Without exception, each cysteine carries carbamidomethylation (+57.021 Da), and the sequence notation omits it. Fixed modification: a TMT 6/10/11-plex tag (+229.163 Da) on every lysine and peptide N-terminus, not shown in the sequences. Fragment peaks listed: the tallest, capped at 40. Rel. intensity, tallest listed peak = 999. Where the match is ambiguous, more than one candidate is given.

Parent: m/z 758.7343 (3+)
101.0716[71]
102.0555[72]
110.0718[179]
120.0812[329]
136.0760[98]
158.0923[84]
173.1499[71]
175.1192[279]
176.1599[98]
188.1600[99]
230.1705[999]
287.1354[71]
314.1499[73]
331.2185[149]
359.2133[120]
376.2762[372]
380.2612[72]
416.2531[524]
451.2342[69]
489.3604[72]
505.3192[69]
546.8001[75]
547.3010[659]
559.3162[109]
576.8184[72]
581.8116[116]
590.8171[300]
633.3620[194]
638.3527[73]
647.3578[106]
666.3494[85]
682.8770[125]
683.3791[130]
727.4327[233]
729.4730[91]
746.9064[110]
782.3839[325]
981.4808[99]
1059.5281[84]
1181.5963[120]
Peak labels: none made
Top candidate: no reliable match

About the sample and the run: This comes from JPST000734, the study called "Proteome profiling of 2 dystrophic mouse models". The sample is from Mus musculus. Recorded for this sample: strain: C57BL/6 background; material: tibialis anterior muscle; health: mixed: healthy and Duchenne muscular dystrophy models; time: 16 weeks of age; multiplexed genotypes: wild type, mdx, mdx52 (3 mice each); fraction: IEF fraction 47. Proteins were subjected to digestion with trypsin. For these measurements the instrument was Q Exactive and fragmentation was done by HCD.